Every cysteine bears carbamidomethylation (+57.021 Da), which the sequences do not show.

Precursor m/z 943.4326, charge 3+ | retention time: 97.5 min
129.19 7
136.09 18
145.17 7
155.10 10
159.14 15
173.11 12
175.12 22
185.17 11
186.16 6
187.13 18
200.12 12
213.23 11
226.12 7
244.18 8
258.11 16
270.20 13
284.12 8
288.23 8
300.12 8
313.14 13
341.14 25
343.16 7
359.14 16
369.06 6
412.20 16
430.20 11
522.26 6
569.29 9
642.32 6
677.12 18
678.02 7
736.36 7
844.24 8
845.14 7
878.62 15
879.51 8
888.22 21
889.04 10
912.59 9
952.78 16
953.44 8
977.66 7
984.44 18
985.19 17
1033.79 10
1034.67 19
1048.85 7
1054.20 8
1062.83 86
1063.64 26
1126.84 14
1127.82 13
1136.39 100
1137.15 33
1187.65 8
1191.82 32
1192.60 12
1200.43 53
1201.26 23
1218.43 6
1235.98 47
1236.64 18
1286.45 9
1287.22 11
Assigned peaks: 175.12 [y1+], 522.26 [y4+], 736.36 [y6+], 369.06 [y6++], 677.12 [y11++], 844.24 [y14++], 888.22 [y15++], 952.78 [y16++], 1033.79 [y17++], 1062.83 [y18++], 1136.39 [y19++], 1200.43 [y20++], 1235.98 [y21++], 1286.45 [y22++], 187.13 [b2+], 258.11 [b3+], 359.14 [b4+], 430.20 [b5+], 341.14 [b4-H2O+], 412.20 [b5-H2O+], 159.14 [a2+], 136.09 [imm. Y]
Proposed peptide: ADATAQFGYESGYDRDTMLTLFAER - 99%
Formula: C123H182N32O43S
Mass error: +0.0 ppm
Intensity explained: 52%
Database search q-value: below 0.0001
Source protein: L-cysteine:1D-myo-inositol 2-amino-2-deoxy-alpha-D-glucopyranoside ligase (mshC, A0QZY0)
Location: 164-188
Organism: Mycolicibacterium smegmatis
Precursor neutral mass: 2827.276 Da

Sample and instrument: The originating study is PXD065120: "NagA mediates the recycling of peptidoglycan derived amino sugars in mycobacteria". The sample analysed here came from Mycolicibacterium smegmatis. Experimental condition: material: whole cells; medium: Middlebrook 7H9; time: mid-exponential phase (OD600 0.8); genotype: wild type. The proteins had been digested by trypsin. Instrument: Orbitrap Fusion. Low-resolution MS/MS; allow 0.5 m/z on fragment masses.